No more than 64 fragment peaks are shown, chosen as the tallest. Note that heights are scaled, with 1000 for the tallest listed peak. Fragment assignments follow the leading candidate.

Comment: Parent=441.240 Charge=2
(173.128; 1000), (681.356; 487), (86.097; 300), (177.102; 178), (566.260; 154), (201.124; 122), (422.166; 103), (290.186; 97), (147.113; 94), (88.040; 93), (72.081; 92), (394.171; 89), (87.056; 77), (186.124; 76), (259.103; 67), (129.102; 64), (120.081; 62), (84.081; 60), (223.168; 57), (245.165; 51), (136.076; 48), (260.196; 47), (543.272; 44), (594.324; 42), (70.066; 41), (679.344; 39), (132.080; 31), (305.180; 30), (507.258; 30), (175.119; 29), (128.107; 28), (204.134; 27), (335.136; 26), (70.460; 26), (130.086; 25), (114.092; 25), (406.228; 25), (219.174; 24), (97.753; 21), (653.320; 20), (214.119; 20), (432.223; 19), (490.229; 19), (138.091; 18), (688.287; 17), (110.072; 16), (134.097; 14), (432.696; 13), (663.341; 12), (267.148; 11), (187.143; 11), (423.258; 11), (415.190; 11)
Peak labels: imm(K-NH3) (84.081), imm(L/I) (86.097), imm(N) (87.056), y1-H2O (129.102), y1-NH3 (130.086), imm(Y) (136.076), y1 (147.113), a2 (173.128), b2 (201.124), int SGN (259.103), y2 (260.196), int GNY (335.136), int SGNY (422.166), y3 (423.258), y5 (594.324), y6-H2O (663.341), y6 (681.356)
Proposed peptide: SLSGNYIK
How sure: high, 99%
Modified residues: none; Backbone bonds with an ion: 5 of 7; Observed mass: 880.465 Da

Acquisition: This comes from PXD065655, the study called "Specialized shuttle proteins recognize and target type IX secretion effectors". The sample derives from Flavobacterium johnsoniae. Recorded for this sample: strain: CJ1827 (streptomycin-resistant derivative of ATCC 17061); material: cell lysate; medium: Casitone Yeast Extract (CYE); extract: anti-GFP co-immunoprecipitation after DSSO cross-linking. The proteins were cleaved with trypsin. Instrument = Q Exactive Plus. Peaks come from MaxQuant's processed lists, in which most multiply charged fragments are given as 1+.